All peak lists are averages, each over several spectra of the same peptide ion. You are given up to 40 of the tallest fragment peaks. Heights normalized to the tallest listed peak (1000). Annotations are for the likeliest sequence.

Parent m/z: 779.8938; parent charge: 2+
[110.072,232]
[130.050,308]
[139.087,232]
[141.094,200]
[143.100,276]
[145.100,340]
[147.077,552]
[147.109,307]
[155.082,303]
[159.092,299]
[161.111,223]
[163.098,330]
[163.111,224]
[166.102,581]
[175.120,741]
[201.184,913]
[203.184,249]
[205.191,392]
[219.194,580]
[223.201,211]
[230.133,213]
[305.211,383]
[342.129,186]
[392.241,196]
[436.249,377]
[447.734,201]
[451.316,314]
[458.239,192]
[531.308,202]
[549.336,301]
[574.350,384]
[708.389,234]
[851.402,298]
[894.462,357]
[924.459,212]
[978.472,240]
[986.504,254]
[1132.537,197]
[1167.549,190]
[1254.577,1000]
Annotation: y1 +R at 175.120, y5 at 708.389, y7 +SE at 924.459, y9 +NE at 1167.549, b1 +[iTRAQ8plex]-S at 392.241, b5 at 851.402, Imm-W at 159.092, tag ion at 305.211
Candidate peptides:
#1 [iTRAQ8plex]-SNESEWVTFR | 90%
PTMs: an iTRAQ 8-plex tag on the N-terminus
Explained intensity: 19%
Residues the ladder does not order: N2-E3, S4-E5, W6-F9

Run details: In terms of species, the sample is from Escherichia coli. MS2 fragmentation method: HCD.